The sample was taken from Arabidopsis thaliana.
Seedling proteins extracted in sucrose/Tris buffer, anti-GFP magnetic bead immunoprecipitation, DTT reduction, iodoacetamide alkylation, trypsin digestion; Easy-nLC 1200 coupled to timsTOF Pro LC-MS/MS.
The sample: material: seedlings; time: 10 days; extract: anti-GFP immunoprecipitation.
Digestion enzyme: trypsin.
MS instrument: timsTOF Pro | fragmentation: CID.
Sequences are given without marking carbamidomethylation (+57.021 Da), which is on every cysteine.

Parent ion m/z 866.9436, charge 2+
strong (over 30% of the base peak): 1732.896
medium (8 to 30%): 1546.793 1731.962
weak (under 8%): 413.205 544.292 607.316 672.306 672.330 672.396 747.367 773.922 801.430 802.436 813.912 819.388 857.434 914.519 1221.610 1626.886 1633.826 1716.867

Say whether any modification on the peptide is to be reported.
None.

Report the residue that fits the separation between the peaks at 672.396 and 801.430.
Delta = 129.034; match: glutamate (E) (residue mass 129.043).

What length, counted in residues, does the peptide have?
15 residues long.

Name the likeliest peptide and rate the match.
VSPVECFLEKPNTGR (99%)

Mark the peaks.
[(544.292, "y5"), (672.306, "b6"), (672.396, "y6"), (801.430, "y7"), (819.388, "b7"), (914.519, "y8"), (1221.610, "y10"), (1546.793, "y13"), (1633.826, "y14"), (1732.896, "precursor")]

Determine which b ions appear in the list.
b6 and b7.

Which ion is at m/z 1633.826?
You are looking at y14 at m/z 1633.826, which corresponds to the last 14 residues (SPVECFLEKPNTGR), charge 1+.

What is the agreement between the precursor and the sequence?
The error is +6.5 ppm relative to the theoretical m/z of 866.9380.

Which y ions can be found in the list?
y5, y6, y7, y8, y10, y13 and y14.